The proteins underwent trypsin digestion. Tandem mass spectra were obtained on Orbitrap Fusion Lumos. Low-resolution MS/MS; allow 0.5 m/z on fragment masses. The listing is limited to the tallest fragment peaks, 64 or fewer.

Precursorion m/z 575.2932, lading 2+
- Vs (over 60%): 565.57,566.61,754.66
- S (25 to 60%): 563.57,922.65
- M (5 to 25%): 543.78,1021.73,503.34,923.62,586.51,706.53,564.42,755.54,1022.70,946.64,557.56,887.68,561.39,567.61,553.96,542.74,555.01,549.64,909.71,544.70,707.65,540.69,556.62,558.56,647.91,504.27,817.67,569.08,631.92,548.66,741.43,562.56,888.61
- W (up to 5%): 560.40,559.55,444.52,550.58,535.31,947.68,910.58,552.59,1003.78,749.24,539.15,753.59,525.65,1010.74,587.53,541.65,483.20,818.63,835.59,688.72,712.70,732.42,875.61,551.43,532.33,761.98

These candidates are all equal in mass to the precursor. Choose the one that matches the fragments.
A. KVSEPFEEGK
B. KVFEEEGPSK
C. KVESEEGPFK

A; KVSEPFEEGK. Matches among the b and y ions: 10 for A, 5 for B and 5 for C.

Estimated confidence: 0.99
Peak assignments: y6 706.53 | y6 M+1 707.65 | y7 835.59 | y8 922.65 | y8 M+1 923.62 | b8 946.64 | b8 M+1 947.68 | y9 1021.73 | y9 M+1 1022.70